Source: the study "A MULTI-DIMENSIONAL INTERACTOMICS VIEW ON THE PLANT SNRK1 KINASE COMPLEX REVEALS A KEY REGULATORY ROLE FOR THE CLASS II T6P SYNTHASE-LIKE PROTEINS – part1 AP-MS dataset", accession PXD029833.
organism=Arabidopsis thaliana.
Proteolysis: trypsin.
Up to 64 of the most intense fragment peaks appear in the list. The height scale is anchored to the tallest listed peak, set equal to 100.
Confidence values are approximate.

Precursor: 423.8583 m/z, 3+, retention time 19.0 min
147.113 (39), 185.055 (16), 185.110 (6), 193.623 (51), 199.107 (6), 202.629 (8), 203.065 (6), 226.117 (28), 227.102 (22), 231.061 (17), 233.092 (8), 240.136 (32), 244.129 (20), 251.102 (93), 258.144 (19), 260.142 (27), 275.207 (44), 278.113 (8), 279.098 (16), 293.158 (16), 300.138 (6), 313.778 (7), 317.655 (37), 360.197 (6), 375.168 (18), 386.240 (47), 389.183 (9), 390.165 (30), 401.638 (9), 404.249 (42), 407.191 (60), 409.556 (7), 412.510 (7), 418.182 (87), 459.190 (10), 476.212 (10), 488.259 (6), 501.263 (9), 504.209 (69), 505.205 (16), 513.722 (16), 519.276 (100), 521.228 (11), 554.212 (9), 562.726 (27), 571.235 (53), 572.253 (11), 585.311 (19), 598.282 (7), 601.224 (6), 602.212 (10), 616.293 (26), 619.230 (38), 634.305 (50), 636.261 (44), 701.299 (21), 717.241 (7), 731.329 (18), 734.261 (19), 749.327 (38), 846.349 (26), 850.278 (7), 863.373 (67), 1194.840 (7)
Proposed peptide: KDYNDDDEKK - almost certain
Molecular formula: C52H80N14O23
Theoretical neutral mass: 1268.5521 Da
Backbone bonds with an ion: 9 of 9
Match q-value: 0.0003
Peak identities:
- y1 +K, 147.11
- y2 +K, 275.21
- y3 +E, 404.25
- y3++, 202.63
- y4 +D, 519.28
- y4++, 260.14
- y5 +D, 634.31
- y5++, 317.66
- y6 +D, 749.33
- y6++, 375.17
- y7 +N, 863.37
- y8++ +Y, 513.72
- y9++ +D, 571.24
- b2 +KD, 244.13
- b3 +Y, 407.19
- b5 +ND, 636.26
- y3-H2O, 386.24
- y3-H2O++, 193.62
- y4-H2O, 501.26
- y5-H2O, 616.29
- y7-NH3, 846.35
- y8-NH3++, 505.21
- y9-NH3++, 562.73
- b2-H2O, 226.12
- b2-NH3, 227.10
- b3-H2O, 389.18
- b3-NH3, 390.17
- b4-NH3, 504.21
- b5-NH3, 619.23
- b6-NH3, 734.26
- prec-NH3+++, 418.18
- int. DD-CO, 203.07
- int. DD, 231.06
- int. EK-H2O, 240.14
- int. DY-CO, 251.10
- int. EK, 258.14
- int. YN, 278.11
- int. DY, 279.10